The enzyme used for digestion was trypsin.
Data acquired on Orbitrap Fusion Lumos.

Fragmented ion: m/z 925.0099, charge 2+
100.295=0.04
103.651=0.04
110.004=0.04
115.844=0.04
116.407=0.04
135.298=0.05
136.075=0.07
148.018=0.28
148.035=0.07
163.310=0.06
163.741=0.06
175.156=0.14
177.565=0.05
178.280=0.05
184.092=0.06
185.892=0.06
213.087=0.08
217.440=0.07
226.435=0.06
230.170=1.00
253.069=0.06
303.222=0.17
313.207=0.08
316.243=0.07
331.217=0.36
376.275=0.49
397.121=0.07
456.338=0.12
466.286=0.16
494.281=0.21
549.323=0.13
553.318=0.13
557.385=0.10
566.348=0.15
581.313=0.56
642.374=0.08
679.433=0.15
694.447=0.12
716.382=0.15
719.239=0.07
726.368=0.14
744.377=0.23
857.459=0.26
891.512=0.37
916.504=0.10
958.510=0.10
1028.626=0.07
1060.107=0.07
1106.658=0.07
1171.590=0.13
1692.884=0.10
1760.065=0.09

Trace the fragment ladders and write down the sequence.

Precursor m/z = 925.0099, charge = 2+, neutral mass = 1848.005 Da.

In the y series, reading runs from the C-terminus and begins at water plus a proton (19.018):
y1 376.275: +357.257 = K(+229.16)
y2 566.348: +190.073 = W(+3.99)
y3 679.433: +113.085 = L/I
y5 891.512: +212.079 = a gap that fits D + P (order open)
Step from the final y ion to the whole peptide (MH+): 957.50 = a gap (residues unknown)

b series, read from the N-terminus, starting from a proton (1.007):
b1 331.217: +330.210 = T with the terminal +229.16
b2 494.281: +163.064 = Y
b3 581.313: +87.032 = S
b4 744.377: +163.064 = Y
b5 857.459: +113.082 = L/I
b6 958.510: +101.051 = T

Reading, N- to C-terminus: (tmt)-TYSYLT<gap 212.079>LW(kyn)K(tmt) (unresolved stretches are given as masses). I and L are not distinguished.

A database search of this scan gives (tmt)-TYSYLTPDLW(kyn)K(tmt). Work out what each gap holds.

Gap 212.079 -> PD (212.080)
The whole peptide comes to 1848.007 Da, against 1848.005 measured.

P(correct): 90%
Marked peaks: 136.075: imm(Y) | 213.087: internal PD | 230.170: whole tag | 303.222: a1 | 331.217: b1 | 376.275: y1 | 466.286: a2 | 494.281: b2 | 549.323: y2-NH3 | 566.348: y2 | 581.313: b3 | 679.433: y3 | 716.382: a4 | 726.368: b4-H2O | 744.377: b4 | 857.459: b5 | 891.512: y5 | 916.504: prec-NH3 2+ | 958.510: b6